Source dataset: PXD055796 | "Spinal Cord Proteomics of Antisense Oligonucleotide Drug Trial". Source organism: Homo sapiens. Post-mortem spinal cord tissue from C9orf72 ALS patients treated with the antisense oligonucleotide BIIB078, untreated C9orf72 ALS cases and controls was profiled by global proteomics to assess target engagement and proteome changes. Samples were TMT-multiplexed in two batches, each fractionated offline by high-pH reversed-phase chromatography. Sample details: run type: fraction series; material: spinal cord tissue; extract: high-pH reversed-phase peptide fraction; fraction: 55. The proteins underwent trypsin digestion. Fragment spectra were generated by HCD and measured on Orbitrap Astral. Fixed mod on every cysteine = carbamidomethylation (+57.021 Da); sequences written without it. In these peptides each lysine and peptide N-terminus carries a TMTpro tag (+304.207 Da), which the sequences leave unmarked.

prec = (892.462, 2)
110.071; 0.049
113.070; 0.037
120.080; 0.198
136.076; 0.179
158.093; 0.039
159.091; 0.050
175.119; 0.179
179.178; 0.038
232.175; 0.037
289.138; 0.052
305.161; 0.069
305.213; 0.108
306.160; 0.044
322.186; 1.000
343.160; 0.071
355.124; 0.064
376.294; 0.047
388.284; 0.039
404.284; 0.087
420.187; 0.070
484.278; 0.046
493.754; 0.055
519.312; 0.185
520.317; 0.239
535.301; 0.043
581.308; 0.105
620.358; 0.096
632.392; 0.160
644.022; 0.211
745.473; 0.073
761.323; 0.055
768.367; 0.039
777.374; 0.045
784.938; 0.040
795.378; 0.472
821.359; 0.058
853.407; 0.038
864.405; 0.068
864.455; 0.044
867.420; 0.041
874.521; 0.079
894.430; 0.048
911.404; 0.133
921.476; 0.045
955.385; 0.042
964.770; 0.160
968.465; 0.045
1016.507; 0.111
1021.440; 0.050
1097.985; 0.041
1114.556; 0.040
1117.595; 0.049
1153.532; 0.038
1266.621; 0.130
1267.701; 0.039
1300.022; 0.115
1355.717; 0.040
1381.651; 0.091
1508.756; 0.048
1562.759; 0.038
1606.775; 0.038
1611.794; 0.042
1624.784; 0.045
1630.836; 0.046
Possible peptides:
#1 VDIIEN(deam)QVMDFR 98%
Modified residues: deamidation on N6 | Elemental formula: C72[13C]7H127N17[15N]2O25S | Calculated monoisotopic mass: 1782.9147 Da | Share of listed intensity explained: 49% | Bonds covered: 9 of 11 | Protein: Glutathione S-transferase Mu 3 (GSTM3, P21266) | Observed mass: 1782.909 Da
Annotation: 175.12 y1 +R; 322.19 y2 +F; 795.38 y6; 404.28 b1 +V; 519.31 b2 +D; 632.39 b3 +I; 745.47 b4 +I; 874.52 b5 +E; 1117.60 b7 +N(deam)Q; 158.09 y1-NH3; 305.16 y2-NH3; 420.19 y3-NH3; 777.37 y6-H2O; 1021.44 y8-H2O; 376.29 a1; 343.16 int N(deam)QV; 120.08 immonium F; 305.21 whole tag